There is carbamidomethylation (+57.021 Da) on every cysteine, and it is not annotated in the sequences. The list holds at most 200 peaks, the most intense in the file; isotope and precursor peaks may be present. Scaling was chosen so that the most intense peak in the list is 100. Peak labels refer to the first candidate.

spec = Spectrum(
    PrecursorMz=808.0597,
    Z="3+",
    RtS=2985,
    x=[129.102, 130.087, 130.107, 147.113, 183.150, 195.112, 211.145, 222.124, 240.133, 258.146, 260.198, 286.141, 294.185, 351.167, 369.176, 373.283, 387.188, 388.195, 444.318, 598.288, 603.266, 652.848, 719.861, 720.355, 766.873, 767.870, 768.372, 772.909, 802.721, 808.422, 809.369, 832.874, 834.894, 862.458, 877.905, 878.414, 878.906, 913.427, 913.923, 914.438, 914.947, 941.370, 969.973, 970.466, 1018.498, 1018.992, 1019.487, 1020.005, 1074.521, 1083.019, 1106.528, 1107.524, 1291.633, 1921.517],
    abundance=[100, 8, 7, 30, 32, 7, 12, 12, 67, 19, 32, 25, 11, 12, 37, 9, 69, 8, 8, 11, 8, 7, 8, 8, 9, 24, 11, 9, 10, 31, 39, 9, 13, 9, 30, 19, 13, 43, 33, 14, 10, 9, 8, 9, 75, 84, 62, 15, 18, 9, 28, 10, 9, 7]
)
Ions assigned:
y1: 147.113
y2: 260.198
y3: 373.283
y4: 444.318
y8: 862.458
y10: 1106.528
y12: 1291.633
y13++: 719.861
y17++: 877.905
y18++: 913.427
y19++: 969.973
y20++: 1018.498
y21++: 1083.019
b2: 258.146
b3: 387.188
y1-H2O: 129.102
y1-NH3: 130.087
y21-NH3++: 1074.521
b2-H2O: 240.133
b3-H2O: 369.176
int. PI-CO: 183.150
int. PI: 211.145
y1-H2O 13C: 130.107
b3 13C: 388.195
y17++ 13C: 878.414
y18++ 13C: 913.923
y19++ 13C: 970.466
y20++ 13C: 1018.992
y20++ 13C2: 1019.487
y10 13C: 1107.524
Hits:
* EKEPIASGGDFGKDEDSSEALLK (confident, 99%)
Mods: none | Formula: C103H164N26O41 | Calculated monoisotopic mass: 2421.1547 Da | Backbone bonds with an ion: 13 of 22 | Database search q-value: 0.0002 | Order taken from the database: E1-K2, S7-D10, G12-K13, D14-E15, D16-E19

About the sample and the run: The protein sample was treated with trypsin for digestion. The experiment used Q Exactive HF as its mass spectrometer.